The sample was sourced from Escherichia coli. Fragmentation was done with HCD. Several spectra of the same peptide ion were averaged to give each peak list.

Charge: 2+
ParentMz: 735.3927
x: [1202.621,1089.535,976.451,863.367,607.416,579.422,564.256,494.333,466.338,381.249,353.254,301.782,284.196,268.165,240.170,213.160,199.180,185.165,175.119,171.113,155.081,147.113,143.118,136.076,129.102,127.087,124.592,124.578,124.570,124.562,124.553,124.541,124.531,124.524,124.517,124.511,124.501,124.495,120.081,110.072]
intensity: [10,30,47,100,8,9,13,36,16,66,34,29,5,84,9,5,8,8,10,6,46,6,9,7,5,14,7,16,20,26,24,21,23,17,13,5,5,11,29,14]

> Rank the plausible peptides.
PGLLILPSDC[+57.0215]TQR
Reliability: 99%
Other contenders: -

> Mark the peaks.
a2 (127.087), internal GL-CO (143.118), b2 (155.081), internal GL (171.113), y1 (175.119), a3 (240.170), b3 (268.165), internal GLL (284.196), a4 (353.254), b4 (381.249), a5 (466.338), b5 (494.333), y4 (564.256), a6 (579.422), b6 (607.416), y7 (863.367), y8 (976.451), y9 (1089.535), y10 (1202.621)

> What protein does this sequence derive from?
UPF0702 transmembrane protein YcaP (ycaP, P75839), residues 171 to 183.

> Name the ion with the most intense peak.
The signal at m/z 863.367 is annotated y7: the last 7 residues (PSDCTQR), charge 1+.

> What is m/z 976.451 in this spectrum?
m/z 976.451 is y8: the last 8 residues (LPSDCTQR), charge 1+.